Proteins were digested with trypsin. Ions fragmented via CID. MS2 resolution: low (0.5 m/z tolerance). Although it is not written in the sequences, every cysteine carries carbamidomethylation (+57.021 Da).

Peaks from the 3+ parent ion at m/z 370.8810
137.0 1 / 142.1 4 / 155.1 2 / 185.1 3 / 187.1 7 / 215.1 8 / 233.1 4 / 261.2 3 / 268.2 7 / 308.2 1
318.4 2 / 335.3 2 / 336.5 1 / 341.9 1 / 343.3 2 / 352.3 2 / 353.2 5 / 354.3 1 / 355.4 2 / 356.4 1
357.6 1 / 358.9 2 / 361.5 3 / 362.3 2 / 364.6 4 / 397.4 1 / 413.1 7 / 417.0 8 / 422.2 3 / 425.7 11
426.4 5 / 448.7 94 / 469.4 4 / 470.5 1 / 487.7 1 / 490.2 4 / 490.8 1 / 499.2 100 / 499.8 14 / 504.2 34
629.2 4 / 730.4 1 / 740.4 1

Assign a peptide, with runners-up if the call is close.
ITAFR(+10.01)DELK(+8.01)
Confidence: 0.99
Competing matches: none in contention

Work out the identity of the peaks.
187.1 a2 | 215.1 b2 | 422.2 b7++ | 448.7 y7++ | 499.2 y8++

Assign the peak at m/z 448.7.
For m/z 448.7, the assignment is y7++: the last 7 residues (AFRDELK), charge 2+.